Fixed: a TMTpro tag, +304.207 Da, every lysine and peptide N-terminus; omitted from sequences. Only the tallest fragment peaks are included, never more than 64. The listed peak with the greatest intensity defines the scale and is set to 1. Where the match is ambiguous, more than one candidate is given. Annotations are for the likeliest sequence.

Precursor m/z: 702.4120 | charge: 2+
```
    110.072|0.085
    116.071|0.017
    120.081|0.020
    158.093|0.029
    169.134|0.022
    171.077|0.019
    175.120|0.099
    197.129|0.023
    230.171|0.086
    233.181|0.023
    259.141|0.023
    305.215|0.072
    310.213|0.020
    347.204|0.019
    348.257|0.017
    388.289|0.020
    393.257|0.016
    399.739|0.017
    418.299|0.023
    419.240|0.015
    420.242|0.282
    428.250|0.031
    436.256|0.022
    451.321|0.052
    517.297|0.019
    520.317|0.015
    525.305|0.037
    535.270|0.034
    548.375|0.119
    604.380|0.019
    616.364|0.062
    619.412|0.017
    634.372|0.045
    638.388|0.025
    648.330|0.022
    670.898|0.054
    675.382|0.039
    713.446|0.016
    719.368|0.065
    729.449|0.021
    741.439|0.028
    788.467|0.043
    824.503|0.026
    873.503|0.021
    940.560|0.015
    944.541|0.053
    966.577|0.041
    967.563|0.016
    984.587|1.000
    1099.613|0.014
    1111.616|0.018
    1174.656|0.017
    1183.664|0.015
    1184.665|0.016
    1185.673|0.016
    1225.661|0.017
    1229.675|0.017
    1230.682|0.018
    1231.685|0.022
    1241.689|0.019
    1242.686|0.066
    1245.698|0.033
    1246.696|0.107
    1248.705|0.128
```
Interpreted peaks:
y1	175.120
y3	347.204
y7	675.382
y8	788.467
y10	984.587
b1	420.242
b2	517.297
b3	616.364
b4	729.449
b6	873.503
b7	944.541
y1-NH3	158.093
y2-NH3	259.141
y10-H2O	966.577
y10-NH3	967.563
int(PV-CO)	169.134
int(PV)	197.129
int(PVL)	310.213
int(PVLSGA)	525.305
tag ion	305.215
Peptide call: DPVLSGAIATR, good, 90%
Mods: only the fixed ones
Elemental formula: C55[13C]7H107N15[15N]2O19
Monoisotopic mass: 1402.8105 Da
Cleavages seen: 8 of 10
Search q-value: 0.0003
Protein: Choline/ethanolamine kinase (Chkb, O55229)
Species: Mus musculus
Neutral mass: 1402.809 Da
Order not fixed by the main ion series: S5-G6, A9-T10

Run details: Source organism: Mus musculus. Sample conditions: material: heart tissue; fraction: 31. Protein digestion was performed with trypsin. Fragmentation was carried out by HCD, with Q Exactive HF as the instrument.